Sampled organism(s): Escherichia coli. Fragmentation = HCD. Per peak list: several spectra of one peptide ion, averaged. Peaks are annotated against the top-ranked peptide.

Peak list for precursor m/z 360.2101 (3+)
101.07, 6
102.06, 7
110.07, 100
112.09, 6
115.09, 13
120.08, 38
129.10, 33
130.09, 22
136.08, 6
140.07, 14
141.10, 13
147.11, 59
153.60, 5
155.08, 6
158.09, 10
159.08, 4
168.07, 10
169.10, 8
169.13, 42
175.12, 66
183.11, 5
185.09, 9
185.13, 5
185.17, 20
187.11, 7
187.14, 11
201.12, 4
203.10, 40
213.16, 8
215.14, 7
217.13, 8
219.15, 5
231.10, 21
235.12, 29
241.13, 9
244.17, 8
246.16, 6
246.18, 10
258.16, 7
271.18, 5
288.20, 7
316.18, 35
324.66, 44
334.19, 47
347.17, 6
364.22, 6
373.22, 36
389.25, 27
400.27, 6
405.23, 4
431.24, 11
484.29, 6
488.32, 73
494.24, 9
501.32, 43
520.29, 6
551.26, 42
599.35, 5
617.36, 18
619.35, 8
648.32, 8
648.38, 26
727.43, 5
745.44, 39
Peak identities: y1 +K (147.11), y2 +P (244.17), y3 +R (400.27), y4 +T (501.32), y5 +F (648.38), y6 +P (745.44), y6++ (373.22), b2 +HP (235.12), b3 +V (334.19), b4 +P (431.24), y1-H2O (129.10), y1-NH3 (130.09), y4-NH3 (484.29), y6-H2O (727.43), y6-H2O++ (364.22), b3-H2O (316.18), int. TR (258.16), int. FTR (405.23), imm. H (110.07), imm. R-NH3 (112.09), imm. F (120.08)
Possible sequences:
- HPVPFTRPK 0.99
Modified residues: none
Backbone bonds with an ion: 7 of 8
Protein: Regulatory protein SdiA (sdiA, P07026)
Location: 48-56
Order taken from the database: H1-P2